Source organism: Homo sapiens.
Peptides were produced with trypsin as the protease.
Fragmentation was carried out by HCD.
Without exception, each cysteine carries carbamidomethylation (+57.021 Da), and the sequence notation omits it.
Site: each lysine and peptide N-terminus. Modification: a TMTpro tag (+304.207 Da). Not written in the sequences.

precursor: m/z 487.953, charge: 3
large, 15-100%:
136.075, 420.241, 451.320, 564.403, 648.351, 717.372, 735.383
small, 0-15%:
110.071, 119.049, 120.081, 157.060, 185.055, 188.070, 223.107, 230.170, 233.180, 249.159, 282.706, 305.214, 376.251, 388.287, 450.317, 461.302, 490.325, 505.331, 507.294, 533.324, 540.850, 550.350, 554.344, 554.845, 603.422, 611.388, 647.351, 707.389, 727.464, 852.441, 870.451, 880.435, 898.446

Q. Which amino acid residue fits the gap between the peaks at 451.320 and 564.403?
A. The interval measures 113.083 and matches leucine or isoleucine (L/I), residue mass 113.084.

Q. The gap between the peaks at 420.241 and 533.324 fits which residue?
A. Spacing 113.083 -> leucine or isoleucine (L/I), residue mass 113.084.

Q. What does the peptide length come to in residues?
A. 7 residues.

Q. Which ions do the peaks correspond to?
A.
451.320: y1 +K
564.403: y2 +L
282.706: y2 2+
727.464: y3 +Y
420.241: b1 +D
533.324: b2 +L
648.351: b3 +D
735.383: b4 +S
898.446: b5 +Y
717.372: b4-H2O
880.435: b5-H2O
505.331: a2
707.389: a4
870.451: a5
136.075: imm Y
305.214: cleaved tag

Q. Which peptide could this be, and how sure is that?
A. DLDSYLK
Estimated confidence: 98%

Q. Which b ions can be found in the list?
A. b1, b2, b3, b4 and b5.

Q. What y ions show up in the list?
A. y1, y2 and y3.